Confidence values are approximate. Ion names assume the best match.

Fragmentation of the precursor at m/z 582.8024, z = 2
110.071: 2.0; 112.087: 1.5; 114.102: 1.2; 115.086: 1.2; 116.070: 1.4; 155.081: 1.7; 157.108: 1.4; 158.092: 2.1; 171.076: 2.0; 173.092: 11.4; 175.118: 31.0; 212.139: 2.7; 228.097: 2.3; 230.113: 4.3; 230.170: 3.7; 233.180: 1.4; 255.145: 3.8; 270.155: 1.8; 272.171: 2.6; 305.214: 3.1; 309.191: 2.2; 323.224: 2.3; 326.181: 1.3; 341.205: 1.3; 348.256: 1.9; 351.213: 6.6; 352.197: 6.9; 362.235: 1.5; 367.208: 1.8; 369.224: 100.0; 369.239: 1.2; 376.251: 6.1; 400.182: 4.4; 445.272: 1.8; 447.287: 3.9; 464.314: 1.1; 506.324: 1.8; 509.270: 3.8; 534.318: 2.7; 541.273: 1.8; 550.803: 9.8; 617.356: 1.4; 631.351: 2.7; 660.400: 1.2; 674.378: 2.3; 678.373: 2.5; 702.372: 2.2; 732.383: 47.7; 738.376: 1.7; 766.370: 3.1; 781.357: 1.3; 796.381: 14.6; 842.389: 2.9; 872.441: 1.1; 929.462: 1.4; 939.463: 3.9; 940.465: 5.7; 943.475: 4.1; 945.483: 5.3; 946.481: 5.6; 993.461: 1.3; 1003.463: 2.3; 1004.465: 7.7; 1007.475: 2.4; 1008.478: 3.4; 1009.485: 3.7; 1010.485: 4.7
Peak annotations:
| m/z | ion |
|---|---|
| 175.118 | y1 +R |
| 272.171 | y2 +P |
| 369.224 | y3 +P |
| 376.251 | b1 +[TMTpro]-A |
| 447.287 | b2 +A |
| 534.318 | b3 +S |
| 796.381 | b5 +M[Oxidation]D |
| 157.108 | y1-H2O |
| 158.092 | y1-NH3 |
| 255.145 | y2-NH3 |
| 351.213 | y3-H2O |
| 352.197 | y3-NH3 |
| 617.356 | b4-CH4SO |
| 732.383 | b5-CH4SO |
| 348.256 | a1 |
| 506.324 | a3 |
| 550.803 | prec-CH4SO²⁺ |
| 112.087 | immonium R-NH3 |
| 305.214 | intact tag |
Proposed sequence: [TMTpro]-AASM[Oxidation]DPPR
Reliability: 98%
Modified residues: a TMTpro tag on the N-terminus and oxidation on M4
Chemical formula: C42[13C]7H82N12[15N]2O16S
Precursor error: -2.3 ppm
Matched intensity: 65%
Cleavages seen: 6 of 7
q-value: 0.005
Order not fixed by the main ion series: M4-D5

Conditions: Taxon: Homo sapiens. Protein digestion was performed with trypsin. Which instrument and fragmentation? Orbitrap Exploris 480 and HCD.